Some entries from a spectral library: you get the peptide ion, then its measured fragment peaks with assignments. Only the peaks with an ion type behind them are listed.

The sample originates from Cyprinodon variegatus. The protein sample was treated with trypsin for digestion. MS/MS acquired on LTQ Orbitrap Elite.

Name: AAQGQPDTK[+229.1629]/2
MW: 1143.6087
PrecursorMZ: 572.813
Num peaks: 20
115.086 12 a2
143.081 16 b2
230.170 30 whole tag
257.124 8 int AQG
271.140 11 b3
283.140 3 int GQP
314.147 7 int QGQ
328.162 9 b4
345.205 4 y4^2
376.276 21 y1
385.183 3 int AQGQ
400.230 4 y5-H2O^2
459.313 3 y2-H2O
477.323 58 y2
592.350 21 y3
671.392 4 y4-H2O
689.403 100 y4
800.435 4 y5-NH3
857.457 3 y6-NH3
874.485 10 y6
ID confidence: confident

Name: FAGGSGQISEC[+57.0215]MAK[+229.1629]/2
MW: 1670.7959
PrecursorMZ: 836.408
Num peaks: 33
101.071 10 Q immonium
117.066 6 int GS-CO
120.081 82 F immonium
133.043 6 C(cam) immonium
145.061 15 int GS
184.072 9 int GGS-H2O
186.088 29 int GQ
191.118 29 a2
202.082 14 int GGS
219.113 30 b2
230.171 57 whole tag
255.109 14 int SGQ-H2O
258.121 11 b3-H2O
259.103 12 int GGSG
273.120 32 int SGQ
276.132 18 b3
292.080 5 int C[+57.0215]M
330.142 14 int GSGQ
333.157 7 b4
376.276 57 y1
377.113 9 int SEC[+57.0215]
402.178 4 b5-H2O
447.313 62 y2
578.355 35 y3
605.267 5 b7
738.384 60 y4
849.419 7 y5-H2O
867.426 32 y5
936.448 7 y6-H2O
954.458 100 y6
1067.545 31 y7
1235.588 5 y9-NH3
1252.611 6 y9
ID confidence: confident